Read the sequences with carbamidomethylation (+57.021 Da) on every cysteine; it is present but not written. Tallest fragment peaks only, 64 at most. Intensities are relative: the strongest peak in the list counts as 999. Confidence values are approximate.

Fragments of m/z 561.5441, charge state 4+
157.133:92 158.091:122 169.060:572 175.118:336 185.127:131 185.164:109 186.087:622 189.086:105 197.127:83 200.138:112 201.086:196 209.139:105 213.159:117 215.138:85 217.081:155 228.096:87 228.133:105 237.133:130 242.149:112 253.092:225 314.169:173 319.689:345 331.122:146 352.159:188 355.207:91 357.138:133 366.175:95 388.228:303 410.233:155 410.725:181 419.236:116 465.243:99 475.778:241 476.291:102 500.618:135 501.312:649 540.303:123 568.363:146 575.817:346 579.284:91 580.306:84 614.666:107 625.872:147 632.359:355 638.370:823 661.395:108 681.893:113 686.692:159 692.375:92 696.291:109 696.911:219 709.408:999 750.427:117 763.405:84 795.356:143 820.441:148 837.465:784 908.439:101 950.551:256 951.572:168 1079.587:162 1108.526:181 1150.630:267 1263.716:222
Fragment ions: y1 +R at 175.12, y3 +NV at 388.23, y4 +L at 501.31, y5 +H at 638.37, y5^2+ at 319.69, y6 +A at 709.41, y6^2+ at 355.21, y7 +Q at 837.47, y7^2+ at 419.24, y8 +I at 950.55, y8^2+ at 475.78, y9 +E at 1079.59, y9^2+ at 540.30, y10 +A at 1150.63, y10^2+ at 575.82, y11 +I at 1263.72, y11^2+ at 632.36, y12^2+ +V at 681.89, y13^2+ +H at 750.43, y13^3+ at 500.62, y16^3+ +NLD at 614.67, y18^3+ +SE at 686.69, b2 +AN at 186.09, y6-17 at 692.38, y7-17 at 820.44, y7-17^2+ at 410.73, b2-17 at 169.06, a2 at 158.09, IA-28 internal at 157.13, IA internal at 185.13, VI-28 internal at 185.16, SE-28 internal at 189.09, NL-28 internal at 200.14, AE internal at 201.09, HV-28 internal at 209.14, VI internal at 213.16, SE internal at 217.08, NL internal at 228.13, HV internal at 237.13, IQ internal at 242.15, DH internal at 253.09, IAE internal at 314.17, NSE internal at 331.12, DHV internal at 352.16, LDH internal at 366.18, LDHV internal at 465.24
Putative peptide: ANSENLDHVIAEIQAHLNVR (prob. 99%)
PTMs: none | Elemental formula: C95H155N31O32 | Calculated monoisotopic mass: 2242.1454 Da | Precursor error: +0.8 ppm | Explained intensity: 83% | Cleavages seen: 14 of 19 | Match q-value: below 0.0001 | From protein: Acetyl-coa carboxylase (ACC1, B7G7S4) | Neutral mass: 2242.147 Da | Order not fixed by the main ion series: A1-N2, S3-E4, N5-D7, N18-V19

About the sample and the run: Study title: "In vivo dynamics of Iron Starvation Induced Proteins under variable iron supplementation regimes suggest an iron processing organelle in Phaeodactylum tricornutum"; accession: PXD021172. Organism(s): Phaeodactylum tricornutum. The digest was prepared with trypsin. Which instrument? Q Exactive Plus.